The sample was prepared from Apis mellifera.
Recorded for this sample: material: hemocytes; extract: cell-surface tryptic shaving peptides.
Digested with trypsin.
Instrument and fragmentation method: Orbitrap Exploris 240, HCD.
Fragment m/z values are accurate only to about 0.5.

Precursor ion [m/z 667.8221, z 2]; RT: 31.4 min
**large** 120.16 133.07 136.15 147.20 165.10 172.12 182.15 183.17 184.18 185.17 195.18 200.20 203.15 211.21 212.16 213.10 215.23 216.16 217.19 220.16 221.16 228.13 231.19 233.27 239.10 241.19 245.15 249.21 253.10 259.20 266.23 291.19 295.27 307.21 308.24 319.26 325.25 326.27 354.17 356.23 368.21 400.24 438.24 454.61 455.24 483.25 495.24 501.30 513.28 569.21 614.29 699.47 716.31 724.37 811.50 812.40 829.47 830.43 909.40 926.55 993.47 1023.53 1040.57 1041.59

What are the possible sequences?
NPIFDHTTNLY [99%]

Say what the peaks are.
136.15 [imm(Y)] | 182.15 [y1] | 325.25 [b3] | 308.24 [b3-NH3] | 120.16 [imm(F)] | 212.16 [b2] | 195.18 [b2-NH3] | 295.27 [y2] | 1023.53 [b9-NH3] | 926.55 [b8] | 1040.57 [b9] | 455.24 [b4-NH3] | 909.40 [b8-NH3] | 993.47 [y8-NH3] | 307.21 [b3-H2O] | 724.37 [b6]

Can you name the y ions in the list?
y1 and y2.

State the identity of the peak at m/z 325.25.
m/z: 325.25 | Ion: b3 | Description: the first 3 residues (NPI), charge 1+

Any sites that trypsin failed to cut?
None present.